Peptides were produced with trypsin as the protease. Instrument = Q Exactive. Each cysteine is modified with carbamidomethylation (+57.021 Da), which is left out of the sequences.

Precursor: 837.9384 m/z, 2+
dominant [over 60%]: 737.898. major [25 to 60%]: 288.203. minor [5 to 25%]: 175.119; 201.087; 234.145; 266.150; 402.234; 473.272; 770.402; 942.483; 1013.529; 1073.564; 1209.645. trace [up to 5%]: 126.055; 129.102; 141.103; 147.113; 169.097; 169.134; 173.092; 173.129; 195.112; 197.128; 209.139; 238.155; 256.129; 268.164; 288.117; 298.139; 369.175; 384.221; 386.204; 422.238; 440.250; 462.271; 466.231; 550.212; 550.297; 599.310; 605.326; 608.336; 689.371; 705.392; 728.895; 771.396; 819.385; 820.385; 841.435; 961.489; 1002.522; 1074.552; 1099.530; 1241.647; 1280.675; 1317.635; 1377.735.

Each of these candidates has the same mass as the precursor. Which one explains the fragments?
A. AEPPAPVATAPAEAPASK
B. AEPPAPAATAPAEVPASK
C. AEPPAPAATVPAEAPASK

The answer is A, AEPPAPVATAPAEAPASK. Series b and y, matched ions: 19 for A, 12 for B and 16 for C.

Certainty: 0.99
Assigned peaks: y_1-H2O at 129.102, internal PA-CO at 141.103, y_1 at 147.113, internal PA at 169.097, internal PV-CO at 169.134, a_2 at 173.092, internal PP at 195.112, internal PV at 197.128, b_2 at 201.087, y_2 at 234.145, internal PAS at 256.129, internal PPA at 266.150, internal APV at 268.164, b_3 at 298.139, internal APAE at 369.175, y_4-H2O at 384.221, y_4 at 402.234, internal PVATA at 440.250, internal PPAPV at 462.271, b_5 at 466.231, y_5 at 473.272, y_13 2+ at 605.326, y_15 2+ at 689.371, y_16-H2O 2+ at 728.895, y_16 2+ at 737.898, y_8 at 770.402, y_9 at 841.435, y_10 at 942.483, b_11 at 1002.522, y_11 at 1013.529, b_12 at 1073.564, y_13 at 1209.645, y_14 at 1280.675, y_15 at 1377.735